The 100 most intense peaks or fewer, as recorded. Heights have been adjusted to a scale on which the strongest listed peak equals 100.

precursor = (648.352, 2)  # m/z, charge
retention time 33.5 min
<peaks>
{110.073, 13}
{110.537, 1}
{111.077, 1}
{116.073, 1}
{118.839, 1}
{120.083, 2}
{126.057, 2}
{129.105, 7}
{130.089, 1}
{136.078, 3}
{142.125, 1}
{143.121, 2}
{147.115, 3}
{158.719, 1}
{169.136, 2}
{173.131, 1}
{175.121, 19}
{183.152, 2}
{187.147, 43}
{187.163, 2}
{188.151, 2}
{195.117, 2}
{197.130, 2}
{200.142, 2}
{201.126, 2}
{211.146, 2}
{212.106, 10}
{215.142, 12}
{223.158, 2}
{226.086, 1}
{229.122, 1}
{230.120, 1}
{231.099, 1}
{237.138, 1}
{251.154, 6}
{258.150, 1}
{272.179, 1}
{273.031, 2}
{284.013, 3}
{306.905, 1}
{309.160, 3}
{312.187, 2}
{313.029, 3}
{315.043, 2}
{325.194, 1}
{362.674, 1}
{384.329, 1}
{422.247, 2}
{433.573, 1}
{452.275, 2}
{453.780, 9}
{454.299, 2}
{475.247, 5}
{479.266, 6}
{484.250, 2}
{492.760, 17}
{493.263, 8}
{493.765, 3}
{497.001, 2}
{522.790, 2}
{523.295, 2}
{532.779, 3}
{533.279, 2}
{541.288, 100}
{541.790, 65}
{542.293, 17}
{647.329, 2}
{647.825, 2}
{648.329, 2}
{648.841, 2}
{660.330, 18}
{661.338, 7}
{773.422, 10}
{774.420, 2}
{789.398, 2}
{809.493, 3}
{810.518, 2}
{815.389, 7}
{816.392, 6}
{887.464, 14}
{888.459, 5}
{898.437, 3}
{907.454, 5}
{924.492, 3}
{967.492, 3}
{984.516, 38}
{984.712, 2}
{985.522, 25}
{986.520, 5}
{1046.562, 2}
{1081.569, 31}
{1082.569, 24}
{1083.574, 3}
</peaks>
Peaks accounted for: 541.288 y9 2+, 541.790 y9 2+ iso1, 187.147 a2, 1081.569 y9, 1082.569 y9 iso1, 175.121 y1, 660.330 y5, 492.760 y8 2+, 542.293 y9 2+ iso2, 887.464 y7, 110.073 H immonium, 215.142 b2, 773.422 y6, 212.106 PN internal, 493.263 y8 2+ iso1, 661.338 y5 iso1, 479.266 PPNLG internal, 475.247 y3, 309.160 PPN internal, 136.078 Y immonium, 1083.574 y9 iso2, 493.765 y8 2+ iso2, 967.492 b9-NH3, 532.779 y9-NH3 2+, 188.151 a2 iso1, 422.247 LPPN internal, 774.420 y6 iso1, 484.250 y8-NH3 2+, 197.130 b2-H2O, 195.117 PP internal, 533.279 y9-NH3 2+ iso1, 183.152 LP-CO internal, 211.146 LP internal, 325.194 PNL internal, 111.077 H immonium iso1
First choice: TLPPNLGQYHR [confident]
Calculated monoisotopic mass: 1294.6782 Da; Protein's organism: Homo sapiens; Order not fixed by the main ion series: T1-L2, G7-Q8, Y9-H10

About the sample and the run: Material from Homo sapiens was analysed. Precursors were fragmented using HCD.